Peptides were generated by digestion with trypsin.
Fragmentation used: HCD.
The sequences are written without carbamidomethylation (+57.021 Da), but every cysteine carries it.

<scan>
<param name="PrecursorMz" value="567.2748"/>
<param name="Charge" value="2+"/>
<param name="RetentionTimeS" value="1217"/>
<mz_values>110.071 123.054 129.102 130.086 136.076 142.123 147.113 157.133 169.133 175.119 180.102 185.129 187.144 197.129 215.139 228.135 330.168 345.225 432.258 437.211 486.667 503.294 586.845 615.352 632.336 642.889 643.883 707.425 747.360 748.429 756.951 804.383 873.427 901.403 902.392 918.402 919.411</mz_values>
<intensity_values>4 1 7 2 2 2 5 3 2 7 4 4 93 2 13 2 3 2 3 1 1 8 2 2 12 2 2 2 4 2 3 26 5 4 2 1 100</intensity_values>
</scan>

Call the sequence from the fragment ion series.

The precursor is at m/z 567.2748, its charge is 2+, and its neutral mass is 1132.535 Da.

y ladder, starting at 19.018 for water plus a proton, read from the C-terminus:
y1 175.119: +156.101 = R
y3 345.225: +170.106 = a gap (could be A + V, or G + L/I, in either order)
y4 432.258: +87.033 = S
y5 503.294: +71.036 = A
y6 632.336: +129.042 = E
y7 747.360: +115.024 = D
y8 804.383: +57.023 = G
y9 919.411: +115.028 = D
From the final y ion to the full peptide (MH+): 214.13 = a gap (could be L/I + T, in either order)

b ions: N-terminus first, starting mass one proton (1.007):
b2 215.139: +214.132 = a gap (could be L/I + T, in either order)
b3 330.168: +115.029 = D

Sequence with mass gaps: [214.132]DGDEAS[170.106]R.

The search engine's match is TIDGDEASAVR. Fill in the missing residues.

214.132: TI, 214.132 by calculation
170.106: AV, 170.106 by calculation
Total: 1132.536 Da calculated, 1132.535 Da from the precursor.

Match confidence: 99%
Assignments:
y1: 175.119
a2: 187.144
b2-H2O: 197.129
b2: 215.139
b3: 330.168
y3: 345.225
y4: 432.258
y5: 503.294
y6: 632.336
y7: 747.360
y8: 804.383
y9-H2O: 901.403
y9-NH3: 902.392
y9: 919.411